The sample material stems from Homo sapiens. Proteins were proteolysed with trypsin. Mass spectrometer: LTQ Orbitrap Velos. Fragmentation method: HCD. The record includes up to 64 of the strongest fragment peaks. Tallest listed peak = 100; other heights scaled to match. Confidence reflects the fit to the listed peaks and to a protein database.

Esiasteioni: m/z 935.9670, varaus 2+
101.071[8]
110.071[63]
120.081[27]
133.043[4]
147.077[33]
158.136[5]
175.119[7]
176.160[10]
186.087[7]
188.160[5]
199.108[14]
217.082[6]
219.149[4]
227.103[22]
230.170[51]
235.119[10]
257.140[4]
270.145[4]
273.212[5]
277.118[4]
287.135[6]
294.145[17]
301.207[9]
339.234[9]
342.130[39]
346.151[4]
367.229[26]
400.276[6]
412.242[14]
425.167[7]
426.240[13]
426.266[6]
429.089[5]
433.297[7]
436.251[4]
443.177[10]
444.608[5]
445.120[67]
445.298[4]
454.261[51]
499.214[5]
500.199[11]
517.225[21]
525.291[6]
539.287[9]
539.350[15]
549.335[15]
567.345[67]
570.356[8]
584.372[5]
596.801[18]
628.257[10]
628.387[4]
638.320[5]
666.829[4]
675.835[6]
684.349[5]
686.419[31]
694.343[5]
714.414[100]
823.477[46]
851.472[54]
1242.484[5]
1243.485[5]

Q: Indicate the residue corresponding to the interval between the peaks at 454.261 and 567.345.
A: The residue matching the gap of 113.084 is leucine or isoleucine (L/I), residue mass 113.084.

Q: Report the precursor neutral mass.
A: Taking the proton mass 1.00728 off the m/z and then multiplying by 2 gives 1869.919 Da.

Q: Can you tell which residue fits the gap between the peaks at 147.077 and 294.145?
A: The match is phenylalanine (F): gap 147.068, residue mass 147.068.

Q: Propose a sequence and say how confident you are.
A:
  [TMT6plex]-HSLFHPEDTGQVFQ - confident

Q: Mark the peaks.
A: 101.071 = imm Q; 110.071 = imm H; 120.081 = imm F; 147.077 = y1; 186.087 = int GQ; 199.108 = int PE-CO; 217.082 = int DT; 227.103 = int PE; 230.170 = whole tag; 235.119 = int HP; 277.118 = y2-NH3; 287.135 = int TGQ; 294.145 = y2; 339.234 = a1; 342.130 = int PED; 367.229 = b1; 426.266 = a2; 436.251 = b2-H2O; 443.177 = int PEDT; 454.261 = b2; 500.199 = int PEDTG; 539.287 = b7++; 539.350 = a3; 549.335 = b3-H2O; 567.345 = b3; 596.801 = b8++; 628.257 = int PEDTGQ; 638.320 = b9-H2O++; 666.829 = b10-H2O++; 675.835 = b10++; 686.419 = a4; 714.414 = b4; 823.477 = a5; 851.472 = b5

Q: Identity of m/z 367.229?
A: Identity of m/z 367.229: b1 - the first residue (H), charge 1+.

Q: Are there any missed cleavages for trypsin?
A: Missed sites: 0.